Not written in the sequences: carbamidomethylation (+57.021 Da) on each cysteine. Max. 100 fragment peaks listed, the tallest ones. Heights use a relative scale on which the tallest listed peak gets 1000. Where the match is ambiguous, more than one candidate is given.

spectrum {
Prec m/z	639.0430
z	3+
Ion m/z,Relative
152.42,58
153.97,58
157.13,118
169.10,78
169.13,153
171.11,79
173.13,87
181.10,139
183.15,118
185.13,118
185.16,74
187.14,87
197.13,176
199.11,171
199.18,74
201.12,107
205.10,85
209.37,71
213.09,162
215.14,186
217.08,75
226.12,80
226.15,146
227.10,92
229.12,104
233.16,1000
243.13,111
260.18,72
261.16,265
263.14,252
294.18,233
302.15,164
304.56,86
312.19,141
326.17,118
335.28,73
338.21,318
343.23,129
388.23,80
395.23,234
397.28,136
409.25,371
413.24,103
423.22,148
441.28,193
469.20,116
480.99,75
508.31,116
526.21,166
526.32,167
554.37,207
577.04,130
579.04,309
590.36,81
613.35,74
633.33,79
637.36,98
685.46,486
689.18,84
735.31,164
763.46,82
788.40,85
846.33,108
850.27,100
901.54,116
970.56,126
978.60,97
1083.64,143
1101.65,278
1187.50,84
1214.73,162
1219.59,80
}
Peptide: FIEPTLITVTDPKSKLL
Confidence: very likely, 90%
Elemental formula: C90H151N19O26 | Intensity explained: 34% | Cleavages seen: 7 of 16 | From protein: Multifunctional fusion protein (alh-6, G5EC31) | Protein positions: 428-444 | Organism: Caenorhabditis elegans | Precursor neutral mass: 1914.107 Da
Annotated peaks: 233.16 -> a_2 | 685.46 -> y_6 | 1101.65 -> y_10 | 261.16 -> b_2 | 294.18 -> int PTL-18 | 554.37 -> int PKSKL | 441.28 -> int PKSK | 526.32 -> int PTLIT | 1214.73 -> y_11 | 1083.64 -> y_10-18 | 312.19 -> int PTL | 343.23 -> y_6^2 | 901.54 -> y_8 | 187.14 -> y_3^2 | 763.46 -> y_14^2

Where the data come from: The sample derives from Caenorhabditis elegans. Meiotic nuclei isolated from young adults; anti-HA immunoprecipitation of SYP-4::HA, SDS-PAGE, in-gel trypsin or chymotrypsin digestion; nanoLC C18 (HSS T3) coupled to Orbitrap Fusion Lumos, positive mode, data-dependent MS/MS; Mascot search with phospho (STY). Experimental condition: strain: syp-4::ha(ie29); gfp::cosa-1(meIs8); genotype: HA-tagged SYP-4, GFP-tagged COSA-1; material: meiotic nuclei from germline; time: young adult (48 hours after L1); medium: peptone-enriched nematode growth medium with E. coli OP50; treatment: bait: anti-HA antibody (SYP-4::HA); extract: anti-HA immunoprecipitation, in-gel digestion. Digestion was done with chymotrypsin.